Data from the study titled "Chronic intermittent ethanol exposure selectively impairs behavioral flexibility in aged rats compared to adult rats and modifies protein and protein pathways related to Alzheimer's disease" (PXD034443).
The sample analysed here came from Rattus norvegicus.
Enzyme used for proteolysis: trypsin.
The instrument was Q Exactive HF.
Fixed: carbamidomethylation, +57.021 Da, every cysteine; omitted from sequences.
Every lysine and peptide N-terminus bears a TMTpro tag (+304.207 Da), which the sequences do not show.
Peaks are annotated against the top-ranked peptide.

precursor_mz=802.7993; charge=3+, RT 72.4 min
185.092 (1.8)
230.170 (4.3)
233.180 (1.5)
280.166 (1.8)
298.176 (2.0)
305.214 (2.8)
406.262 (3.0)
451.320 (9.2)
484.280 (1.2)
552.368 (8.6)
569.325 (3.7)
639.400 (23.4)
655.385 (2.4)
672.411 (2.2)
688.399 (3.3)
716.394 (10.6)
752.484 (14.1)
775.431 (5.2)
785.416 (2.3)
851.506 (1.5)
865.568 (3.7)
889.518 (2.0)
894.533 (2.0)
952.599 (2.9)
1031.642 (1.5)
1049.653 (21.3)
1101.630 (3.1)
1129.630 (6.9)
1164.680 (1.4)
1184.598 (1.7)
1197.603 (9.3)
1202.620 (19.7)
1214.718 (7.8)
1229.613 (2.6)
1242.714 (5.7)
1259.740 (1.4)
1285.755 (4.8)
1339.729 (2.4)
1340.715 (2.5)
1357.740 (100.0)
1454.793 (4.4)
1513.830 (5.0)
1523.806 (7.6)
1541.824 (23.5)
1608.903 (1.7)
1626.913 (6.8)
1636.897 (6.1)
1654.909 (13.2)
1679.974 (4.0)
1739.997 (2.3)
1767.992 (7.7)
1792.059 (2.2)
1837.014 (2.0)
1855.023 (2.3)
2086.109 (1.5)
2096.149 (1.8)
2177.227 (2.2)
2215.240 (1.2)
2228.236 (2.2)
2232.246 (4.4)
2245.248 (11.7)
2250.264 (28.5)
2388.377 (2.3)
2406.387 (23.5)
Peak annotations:
- y1 +K, 451.320
- y2 +T, 552.368
- y3 +S, 639.400
- y4 +L, 752.484
- y5 +L, 865.568
- y6 +S, 952.599
- y7 +P, 1049.653
- y8 +D, 1164.680
- b4, 672.411
- b9, 1129.630
- b10 +I, 1242.714
- b11 +D, 1357.740
- b12 +P, 1454.793
- b13 +S, 1541.824
- b14 +L, 1654.909
- b15 +L, 1767.992
- b16 +S, 1855.023
- y7-H2O, 1031.642
- b4-NH3, 655.385
- b6-NH3, 851.506
- b11-H2O, 1339.729
- b11-NH3, 1340.715
- b13-H2O, 1523.806
- b14-H2O, 1636.897
- b16-H2O, 1837.014
- a9, 1101.630
- a10, 1214.718
- a13, 1513.830
- a14, 1626.913
- a15, 1739.997
- precursor, 2406.387
- PS internal, 185.092
- PSL-H2O internal, 280.166
- PSL internal, 298.176
- intact tag, 305.214
Shortlist:
1. GGPRPVSSSIDPSLLSTK - 99%
Chemical formula: C93[13C]14H182N24[15N]4O33
Theoretical neutral mass: 2405.3775 Da
Explained intensity: 70%
Bond coverage: 10 of 17
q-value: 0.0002
Measured neutral mass: 2405.376 Da
Order taken from the database: G1-R4, P5-S9